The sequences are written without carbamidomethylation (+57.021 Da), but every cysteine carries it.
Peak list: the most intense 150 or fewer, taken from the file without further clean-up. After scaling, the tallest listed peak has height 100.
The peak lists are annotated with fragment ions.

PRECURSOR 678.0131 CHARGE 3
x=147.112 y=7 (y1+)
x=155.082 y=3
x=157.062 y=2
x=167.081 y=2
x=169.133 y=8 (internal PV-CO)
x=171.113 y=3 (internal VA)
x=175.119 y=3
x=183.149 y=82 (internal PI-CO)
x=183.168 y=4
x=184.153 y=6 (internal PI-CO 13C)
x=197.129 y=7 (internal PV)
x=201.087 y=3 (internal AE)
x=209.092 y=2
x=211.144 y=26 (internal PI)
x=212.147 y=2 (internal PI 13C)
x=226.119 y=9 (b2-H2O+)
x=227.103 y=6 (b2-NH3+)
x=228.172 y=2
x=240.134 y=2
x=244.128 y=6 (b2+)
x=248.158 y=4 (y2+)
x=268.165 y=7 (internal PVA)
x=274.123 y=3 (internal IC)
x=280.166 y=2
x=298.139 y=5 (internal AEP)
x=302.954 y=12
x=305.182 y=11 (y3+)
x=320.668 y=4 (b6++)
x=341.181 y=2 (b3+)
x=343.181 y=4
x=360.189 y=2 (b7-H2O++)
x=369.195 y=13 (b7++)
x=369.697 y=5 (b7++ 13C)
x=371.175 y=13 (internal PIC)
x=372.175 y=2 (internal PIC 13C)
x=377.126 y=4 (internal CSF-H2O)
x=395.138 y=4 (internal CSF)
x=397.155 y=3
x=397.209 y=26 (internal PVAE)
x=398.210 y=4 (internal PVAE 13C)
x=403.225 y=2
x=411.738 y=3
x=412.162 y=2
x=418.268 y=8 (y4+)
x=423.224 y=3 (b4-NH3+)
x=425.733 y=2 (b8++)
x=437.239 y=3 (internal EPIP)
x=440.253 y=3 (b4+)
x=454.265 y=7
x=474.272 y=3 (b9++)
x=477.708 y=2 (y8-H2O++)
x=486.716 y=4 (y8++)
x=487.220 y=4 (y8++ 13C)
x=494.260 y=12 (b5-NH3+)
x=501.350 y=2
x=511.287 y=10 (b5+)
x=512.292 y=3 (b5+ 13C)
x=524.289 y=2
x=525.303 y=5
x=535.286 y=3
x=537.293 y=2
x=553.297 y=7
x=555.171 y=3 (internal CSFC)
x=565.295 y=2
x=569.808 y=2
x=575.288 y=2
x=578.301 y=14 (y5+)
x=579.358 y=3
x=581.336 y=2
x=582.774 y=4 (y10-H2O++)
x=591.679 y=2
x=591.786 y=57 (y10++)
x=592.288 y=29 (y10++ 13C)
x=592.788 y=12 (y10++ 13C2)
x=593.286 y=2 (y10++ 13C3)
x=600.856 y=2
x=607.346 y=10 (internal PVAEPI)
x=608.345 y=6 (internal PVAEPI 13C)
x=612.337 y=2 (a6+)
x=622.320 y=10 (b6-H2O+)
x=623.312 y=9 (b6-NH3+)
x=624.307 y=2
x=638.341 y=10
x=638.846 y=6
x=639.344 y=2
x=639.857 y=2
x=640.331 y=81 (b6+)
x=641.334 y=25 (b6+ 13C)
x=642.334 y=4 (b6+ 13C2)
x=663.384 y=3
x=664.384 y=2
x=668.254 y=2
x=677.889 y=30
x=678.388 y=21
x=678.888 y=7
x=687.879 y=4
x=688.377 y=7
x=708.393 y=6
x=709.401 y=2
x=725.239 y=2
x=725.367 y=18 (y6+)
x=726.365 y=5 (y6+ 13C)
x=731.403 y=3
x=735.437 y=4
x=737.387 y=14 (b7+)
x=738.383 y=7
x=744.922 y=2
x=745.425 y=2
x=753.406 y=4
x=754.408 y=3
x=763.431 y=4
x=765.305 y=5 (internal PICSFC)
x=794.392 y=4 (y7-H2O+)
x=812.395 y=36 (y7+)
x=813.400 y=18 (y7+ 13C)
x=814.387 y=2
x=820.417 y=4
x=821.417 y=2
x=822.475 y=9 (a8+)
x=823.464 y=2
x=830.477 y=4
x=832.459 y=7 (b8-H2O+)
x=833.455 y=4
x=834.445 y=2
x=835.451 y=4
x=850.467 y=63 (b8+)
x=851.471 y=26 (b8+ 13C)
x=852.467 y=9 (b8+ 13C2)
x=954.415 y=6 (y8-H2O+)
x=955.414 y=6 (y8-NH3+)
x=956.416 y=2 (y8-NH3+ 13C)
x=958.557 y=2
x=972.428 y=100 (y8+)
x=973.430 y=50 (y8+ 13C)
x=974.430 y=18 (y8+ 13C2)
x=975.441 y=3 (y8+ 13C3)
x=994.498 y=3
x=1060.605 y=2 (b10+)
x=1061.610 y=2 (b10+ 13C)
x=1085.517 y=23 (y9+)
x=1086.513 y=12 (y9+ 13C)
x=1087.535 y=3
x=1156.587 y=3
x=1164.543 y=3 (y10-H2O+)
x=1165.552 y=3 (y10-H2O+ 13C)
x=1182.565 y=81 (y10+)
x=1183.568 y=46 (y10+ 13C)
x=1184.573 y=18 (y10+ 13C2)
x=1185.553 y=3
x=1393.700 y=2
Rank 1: DKPVAEPIPICSFCLGTK
Confidence in the match: 99%
Alternatives: n/a
PTMs: only the fixed ones | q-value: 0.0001 | Source protein: Histone acetyltransferase KAT6A (KAT6A, Q92794) | Position in protein: 199-216 | Organism: Homo sapiens | Order not shown by the fragments: D1-K2

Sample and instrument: The sample was obtained from Homo sapiens. Recorded for this sample: strain: HEK293; material: cells; extract: FLAG immunoprecipitation. The protease used was trypsin. Mass spectrometer: Q Exactive HF. Fragmentation method: HCD.